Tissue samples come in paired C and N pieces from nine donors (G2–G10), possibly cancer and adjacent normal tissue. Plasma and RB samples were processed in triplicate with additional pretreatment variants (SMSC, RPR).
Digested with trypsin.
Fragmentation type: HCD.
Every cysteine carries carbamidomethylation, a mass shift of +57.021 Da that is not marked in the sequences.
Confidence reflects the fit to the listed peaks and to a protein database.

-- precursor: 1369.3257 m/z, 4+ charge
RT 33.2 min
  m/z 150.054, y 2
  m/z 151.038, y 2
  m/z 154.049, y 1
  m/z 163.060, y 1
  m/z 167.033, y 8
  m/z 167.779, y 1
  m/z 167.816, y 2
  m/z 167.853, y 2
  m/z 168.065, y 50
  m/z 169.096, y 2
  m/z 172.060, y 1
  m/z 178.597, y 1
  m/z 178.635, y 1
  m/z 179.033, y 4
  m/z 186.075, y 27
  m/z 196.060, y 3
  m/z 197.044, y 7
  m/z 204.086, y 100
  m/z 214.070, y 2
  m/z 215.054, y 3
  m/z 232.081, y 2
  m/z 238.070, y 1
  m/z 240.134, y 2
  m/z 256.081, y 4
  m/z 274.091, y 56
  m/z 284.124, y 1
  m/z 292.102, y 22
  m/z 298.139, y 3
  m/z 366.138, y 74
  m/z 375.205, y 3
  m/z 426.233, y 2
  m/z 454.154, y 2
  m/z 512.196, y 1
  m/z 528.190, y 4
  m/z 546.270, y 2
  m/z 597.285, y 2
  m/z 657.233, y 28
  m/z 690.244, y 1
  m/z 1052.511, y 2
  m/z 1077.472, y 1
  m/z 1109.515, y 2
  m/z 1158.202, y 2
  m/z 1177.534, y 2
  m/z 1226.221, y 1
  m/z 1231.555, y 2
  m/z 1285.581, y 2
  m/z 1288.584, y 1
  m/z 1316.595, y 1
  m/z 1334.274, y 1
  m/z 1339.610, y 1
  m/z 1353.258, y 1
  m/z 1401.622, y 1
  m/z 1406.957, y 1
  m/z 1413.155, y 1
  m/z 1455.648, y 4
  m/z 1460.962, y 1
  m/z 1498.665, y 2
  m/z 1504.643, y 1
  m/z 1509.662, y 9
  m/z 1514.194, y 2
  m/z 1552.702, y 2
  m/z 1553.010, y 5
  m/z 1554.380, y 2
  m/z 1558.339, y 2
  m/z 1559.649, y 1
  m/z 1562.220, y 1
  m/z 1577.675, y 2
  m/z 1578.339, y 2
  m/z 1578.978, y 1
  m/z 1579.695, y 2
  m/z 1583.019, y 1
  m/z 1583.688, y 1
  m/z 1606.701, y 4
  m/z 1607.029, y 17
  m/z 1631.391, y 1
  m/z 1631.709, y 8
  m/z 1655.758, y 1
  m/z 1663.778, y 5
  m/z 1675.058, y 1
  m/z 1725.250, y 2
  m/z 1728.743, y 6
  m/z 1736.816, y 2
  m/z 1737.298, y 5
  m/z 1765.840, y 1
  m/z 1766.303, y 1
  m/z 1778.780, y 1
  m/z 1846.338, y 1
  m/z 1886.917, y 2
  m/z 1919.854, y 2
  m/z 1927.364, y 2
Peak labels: none
Ranking: no reliable match